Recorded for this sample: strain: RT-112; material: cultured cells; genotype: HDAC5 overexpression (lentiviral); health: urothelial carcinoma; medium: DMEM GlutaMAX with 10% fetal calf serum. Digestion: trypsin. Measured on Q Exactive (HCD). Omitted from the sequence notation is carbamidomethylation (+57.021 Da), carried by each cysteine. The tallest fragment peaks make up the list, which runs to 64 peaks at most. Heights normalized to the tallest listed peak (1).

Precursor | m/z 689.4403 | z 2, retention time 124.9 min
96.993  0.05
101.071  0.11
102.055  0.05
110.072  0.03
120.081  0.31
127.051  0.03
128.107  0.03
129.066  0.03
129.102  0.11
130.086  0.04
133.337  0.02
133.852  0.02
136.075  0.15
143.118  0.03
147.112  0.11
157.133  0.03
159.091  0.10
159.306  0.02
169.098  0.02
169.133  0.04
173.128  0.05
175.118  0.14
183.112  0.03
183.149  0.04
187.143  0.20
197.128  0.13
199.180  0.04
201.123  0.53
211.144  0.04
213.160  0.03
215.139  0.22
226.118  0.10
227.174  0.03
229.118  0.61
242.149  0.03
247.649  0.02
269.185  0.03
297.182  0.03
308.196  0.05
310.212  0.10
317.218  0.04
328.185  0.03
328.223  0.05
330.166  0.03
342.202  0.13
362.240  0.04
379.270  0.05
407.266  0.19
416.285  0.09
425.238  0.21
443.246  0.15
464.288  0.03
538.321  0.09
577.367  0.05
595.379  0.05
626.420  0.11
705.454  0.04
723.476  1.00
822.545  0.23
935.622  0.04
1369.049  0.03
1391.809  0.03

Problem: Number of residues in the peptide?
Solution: The peptide is 13 residues long.

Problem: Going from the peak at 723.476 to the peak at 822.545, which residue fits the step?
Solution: A residue mass of 99.068, that of valine (V), matches the observed gap of 99.069.

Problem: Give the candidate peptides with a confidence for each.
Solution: DLLTLVPPLVGLK (almost certain)

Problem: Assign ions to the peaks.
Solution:
- 147.11: y1
- 317.22: y3
- 416.29: y4
- 626.42: y6
- 723.48: y7
- 362.24: y7^2+
- 822.55: y8
- 935.62: y9
- 229.12: b2
- 342.20: b3
- 443.25: b4
- 129.10: y1-H2O
- 130.09: y1-NH3
- 425.24: b4-H2O
- 538.32: b5-H2O
- 201.12: a2
- 169.13: int(VP-CO)
- 183.15: int(PL-CO)
- 187.14: int(LT-CO)
- 197.13: int(VP)
- 199.18: int(LL-CO)
- 211.14: int(PL)
- 213.16: int(LV)
- 215.14: int(LT)
- 227.17: int(LL)
- 308.20: int(PPL)
- 310.21: int(LVP)
- 328.22: int(LLT)
- 407.27: int(LVPP)
- 464.29: int(PPLVG)
- 577.37: int(PPLVGL)

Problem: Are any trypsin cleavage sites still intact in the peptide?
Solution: The peptide contains none.

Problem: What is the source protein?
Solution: Solute carrier family 41 member 3 (SLC41A3, Q96GZ6), residues 101 to 113.

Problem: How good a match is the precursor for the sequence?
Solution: Calculation gives m/z 689.4394, hence an error of +1.3 ppm.

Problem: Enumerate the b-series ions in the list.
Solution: b2, b3 and b4.